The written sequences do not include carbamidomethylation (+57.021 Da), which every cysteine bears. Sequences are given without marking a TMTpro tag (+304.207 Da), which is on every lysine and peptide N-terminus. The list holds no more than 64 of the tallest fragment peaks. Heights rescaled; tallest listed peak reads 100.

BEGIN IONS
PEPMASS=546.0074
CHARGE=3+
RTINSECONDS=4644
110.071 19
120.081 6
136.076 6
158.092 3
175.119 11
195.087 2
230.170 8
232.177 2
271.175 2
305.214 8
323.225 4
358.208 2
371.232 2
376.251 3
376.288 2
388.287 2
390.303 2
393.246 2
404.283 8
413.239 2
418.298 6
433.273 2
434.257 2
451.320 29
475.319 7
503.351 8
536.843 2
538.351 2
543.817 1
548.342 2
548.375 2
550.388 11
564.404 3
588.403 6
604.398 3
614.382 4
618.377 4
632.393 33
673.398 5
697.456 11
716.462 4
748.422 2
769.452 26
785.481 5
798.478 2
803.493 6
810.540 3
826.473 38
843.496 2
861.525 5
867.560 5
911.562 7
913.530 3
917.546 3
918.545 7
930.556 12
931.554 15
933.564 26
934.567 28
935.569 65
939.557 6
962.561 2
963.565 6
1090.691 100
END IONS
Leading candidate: VVEHGLFVK - firm
Theoretical neutral mass: 1635.0005 Da
Matched intensity: 37%
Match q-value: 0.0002
Organism: Mus musculus
Observed mass: 1635.000 Da
Stretches of unproven order: none
Assigned peaks: imm(H) at 110.07, imm(F) at 120.08, tag ion at 305.21, a1 at 376.29, b1 at 404.28, y1 at 451.32, b2 at 503.35, b7 2+ at 543.82, y2 at 550.39, a3 at 604.40, b3-H2O at 614.38, b3 at 632.39, y3 at 697.46, b4 at 769.45, a5 at 798.48, y4 at 810.54, b5 at 826.47, y5 at 867.56, a6 at 911.56, b6 at 939.56

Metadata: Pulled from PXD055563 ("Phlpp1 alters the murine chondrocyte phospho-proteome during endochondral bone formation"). Material from Mus musculus was analysed. Sample details: material: chondrocytes; extract: total protein (unenriched); fraction: 02. The protease used was trypsin. Acquisition was done on Orbitrap Fusion Lumos.